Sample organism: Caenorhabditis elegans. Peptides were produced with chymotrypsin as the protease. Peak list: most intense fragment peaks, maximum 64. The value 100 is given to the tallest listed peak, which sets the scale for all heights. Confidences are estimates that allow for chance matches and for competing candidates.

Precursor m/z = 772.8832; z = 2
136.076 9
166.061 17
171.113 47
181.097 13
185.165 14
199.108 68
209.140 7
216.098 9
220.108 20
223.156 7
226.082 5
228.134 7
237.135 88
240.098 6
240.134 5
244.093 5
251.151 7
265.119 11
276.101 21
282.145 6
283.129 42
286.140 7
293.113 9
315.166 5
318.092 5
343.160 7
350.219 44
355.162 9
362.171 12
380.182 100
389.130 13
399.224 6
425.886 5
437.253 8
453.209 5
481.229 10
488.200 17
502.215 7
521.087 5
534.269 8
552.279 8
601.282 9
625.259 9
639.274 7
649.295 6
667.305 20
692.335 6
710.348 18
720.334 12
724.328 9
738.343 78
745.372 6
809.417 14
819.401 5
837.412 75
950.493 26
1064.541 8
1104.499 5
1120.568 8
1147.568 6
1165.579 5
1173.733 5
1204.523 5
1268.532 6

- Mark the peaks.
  [(283.129, "y2"), (380.182, "y3"), (481.229, "y4"), (237.135, "b2"), (350.219, "b3"), (437.253, "b4"), (552.279, "b5"), (667.305, "b6"), (738.343, "b7"), (837.412, "b8"), (950.493, "b9"), (1064.541, "b10"), (1165.579, "b11"), (265.119, "y2-H2O"), (362.171, "y3-H2O"), (534.269, "b5-H2O"), (649.295, "b6-H2O"), (720.334, "b7-H2O"), (819.401, "b8-H2O"), (1147.568, "b11-H2O"), (209.140, "a2"), (710.348, "a7"), (809.417, "a8"), (171.113, "int(AV)"), (181.097, "int(TP-H2O)"), (199.108, "int(TP)"), (216.098, "int(NT)"), (223.156, "int(HI-CO)"), (228.134, "int(IN)"), (251.151, "int(HI)"), (286.140, "int(DAV)"), (318.092, "int(SDD)"), (389.130, "int(SDDA)"), (399.224, "int(DAVI)"), (453.209, "int(HISD)"), (136.076, "Y immonium")]

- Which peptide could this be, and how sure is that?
  VHISDDAVINTPTY
Confidence: 99%